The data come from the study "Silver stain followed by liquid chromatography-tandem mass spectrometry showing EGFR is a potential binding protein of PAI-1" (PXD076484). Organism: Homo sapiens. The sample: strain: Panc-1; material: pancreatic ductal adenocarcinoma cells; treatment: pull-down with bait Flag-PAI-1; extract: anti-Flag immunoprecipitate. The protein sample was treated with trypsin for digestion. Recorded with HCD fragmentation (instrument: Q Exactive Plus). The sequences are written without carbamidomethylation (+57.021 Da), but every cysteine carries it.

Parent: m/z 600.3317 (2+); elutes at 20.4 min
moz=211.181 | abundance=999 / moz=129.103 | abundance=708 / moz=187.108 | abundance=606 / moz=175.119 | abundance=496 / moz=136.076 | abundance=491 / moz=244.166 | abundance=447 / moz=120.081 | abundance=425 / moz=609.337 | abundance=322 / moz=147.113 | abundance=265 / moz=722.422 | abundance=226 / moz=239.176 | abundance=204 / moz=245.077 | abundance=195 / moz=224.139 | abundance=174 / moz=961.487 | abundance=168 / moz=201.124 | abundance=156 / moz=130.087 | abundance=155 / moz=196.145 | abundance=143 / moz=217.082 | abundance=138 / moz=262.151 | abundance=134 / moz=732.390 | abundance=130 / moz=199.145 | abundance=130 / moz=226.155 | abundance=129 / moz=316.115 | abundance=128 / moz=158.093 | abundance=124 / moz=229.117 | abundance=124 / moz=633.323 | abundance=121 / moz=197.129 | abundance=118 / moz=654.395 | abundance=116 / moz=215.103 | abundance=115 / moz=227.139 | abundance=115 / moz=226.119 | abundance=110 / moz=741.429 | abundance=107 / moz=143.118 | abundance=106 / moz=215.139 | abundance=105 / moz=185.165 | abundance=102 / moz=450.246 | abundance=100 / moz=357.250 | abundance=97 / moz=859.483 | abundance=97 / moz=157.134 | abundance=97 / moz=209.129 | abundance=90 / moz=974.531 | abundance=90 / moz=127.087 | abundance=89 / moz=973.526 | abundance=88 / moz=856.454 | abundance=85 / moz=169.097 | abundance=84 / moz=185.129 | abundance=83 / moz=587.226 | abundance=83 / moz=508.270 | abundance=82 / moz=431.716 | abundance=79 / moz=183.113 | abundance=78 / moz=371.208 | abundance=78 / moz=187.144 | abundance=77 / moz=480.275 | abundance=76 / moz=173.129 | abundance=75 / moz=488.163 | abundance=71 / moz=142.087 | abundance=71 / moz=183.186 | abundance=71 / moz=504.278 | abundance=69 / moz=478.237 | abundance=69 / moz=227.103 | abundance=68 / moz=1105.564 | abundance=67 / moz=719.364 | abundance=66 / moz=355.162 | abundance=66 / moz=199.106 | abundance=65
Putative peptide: [Delta:H(2)C(2)]-LSNHISSLFR, 0.85
Error: +2.5 ppm; Bonds covered: 5 of 9; Neutral mass: 1198.649 Da
Ions assigned:
moz=211.181 | abundance=999 | label=n/a / moz=129.103 | abundance=708 | label=n/a / moz=187.108 | abundance=606 | label=n/a / moz=175.119 | abundance=496 | label=y1 / moz=136.076 | abundance=491 | label=n/a / moz=244.166 | abundance=447 | label=n/a / moz=120.081 | abundance=425 | label=imm F / moz=609.337 | abundance=322 | label=y5 / moz=147.113 | abundance=265 | label=n/a / moz=722.422 | abundance=226 | label=y6 / moz=239.176 | abundance=204 | label=n/a / moz=245.077 | abundance=195 | label=n/a / moz=224.139 | abundance=174 | label=n/a / moz=961.487 | abundance=168 | label=n/a / moz=201.124 | abundance=156 | label=n/a / moz=130.087 | abundance=155 | label=n/a / moz=196.145 | abundance=143 | label=n/a / moz=217.082 | abundance=138 | label=n/a / moz=262.151 | abundance=134 | label=n/a / moz=732.390 | abundance=130 | label=n/a / moz=199.145 | abundance=130 | label=a2 / moz=226.155 | abundance=129 | label=n/a / moz=316.115 | abundance=128 | label=n/a / moz=158.093 | abundance=124 | label=y1-NH3 / moz=229.117 | abundance=124 | label=n/a / moz=633.323 | abundance=121 | label=n/a / moz=197.129 | abundance=118 | label=n/a / moz=654.395 | abundance=116 | label=n/a / moz=215.103 | abundance=115 | label=n/a / moz=227.139 | abundance=115 | label=b2 / moz=226.119 | abundance=110 | label=n/a / moz=741.429 | abundance=107 | label=n/a / moz=143.118 | abundance=106 | label=n/a / moz=215.139 | abundance=105 | label=n/a / moz=185.165 | abundance=102 | label=n/a / moz=450.246 | abundance=100 | label=a4 / moz=357.250 | abundance=97 | label=n/a / moz=859.483 | abundance=97 | label=y7 / moz=157.134 | abundance=97 | label=n/a / moz=209.129 | abundance=90 | label=b2-H2O / moz=974.531 | abundance=90 | label=y8 isotope / moz=127.087 | abundance=89 | label=n/a / moz=973.526 | abundance=88 | label=y8 / moz=856.454 | abundance=85 | label=n/a / moz=169.097 | abundance=84 | label=n/a / moz=185.129 | abundance=83 | label=n/a / moz=587.226 | abundance=83 | label=n/a / moz=508.270 | abundance=82 | label=n/a / moz=431.716 | abundance=79 | label=n/a / moz=183.113 | abundance=78 | label=n/a / moz=371.208 | abundance=78 | label=n/a / moz=187.144 | abundance=77 | label=n/a / moz=480.275 | abundance=76 | label=n/a / moz=173.129 | abundance=75 | label=n/a / moz=488.163 | abundance=71 | label=n/a / moz=142.087 | abundance=71 | label=n/a / moz=183.186 | abundance=71 | label=n/a / moz=504.278 | abundance=69 | label=n/a / moz=478.237 | abundance=69 | label=b4 / moz=227.103 | abundance=68 | label=n/a / moz=1105.564 | abundance=67 | label=n/a / moz=719.364 | abundance=66 | label=n/a / moz=355.162 | abundance=66 | label=n/a / moz=199.106 | abundance=65 | label=n/a